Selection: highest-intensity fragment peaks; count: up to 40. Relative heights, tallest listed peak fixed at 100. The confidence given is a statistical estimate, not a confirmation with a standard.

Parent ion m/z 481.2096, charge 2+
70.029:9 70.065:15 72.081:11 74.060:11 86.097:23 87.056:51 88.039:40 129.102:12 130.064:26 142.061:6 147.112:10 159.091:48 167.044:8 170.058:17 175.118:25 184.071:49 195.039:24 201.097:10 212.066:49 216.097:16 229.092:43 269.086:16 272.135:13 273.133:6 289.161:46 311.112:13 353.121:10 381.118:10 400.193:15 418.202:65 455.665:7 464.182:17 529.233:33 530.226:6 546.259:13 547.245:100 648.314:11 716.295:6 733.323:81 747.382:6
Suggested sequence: NNWQ(+0.98)ENR, 99%
Precursor neutral mass: 960.405 Da
Annotation: y4 at 547.245; y5 at 733.323; y3 at 418.202; a1 at 87.056; b2-NH3 at 212.066; immonium W at 159.091; y2 at 289.161; b2 at 229.092; y4-H2O at 529.233; y1 at 175.118; y3-H2O at 400.193; y2-NH3 at 272.135; a2 at 201.097; y5-NH3 at 716.295; y2-NH3 iso1 at 273.133

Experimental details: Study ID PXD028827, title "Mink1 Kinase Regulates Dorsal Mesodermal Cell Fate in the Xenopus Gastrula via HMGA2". This one is from Xenopus tropicalis. Sample details: material: whole embryo lysate, soluble fraction; genotype: mink1 crispant; treatment: Cas9 with mink1 sgRNA injection; time: stage 12. For these measurements the instrument was LTQ Orbitrap Elite.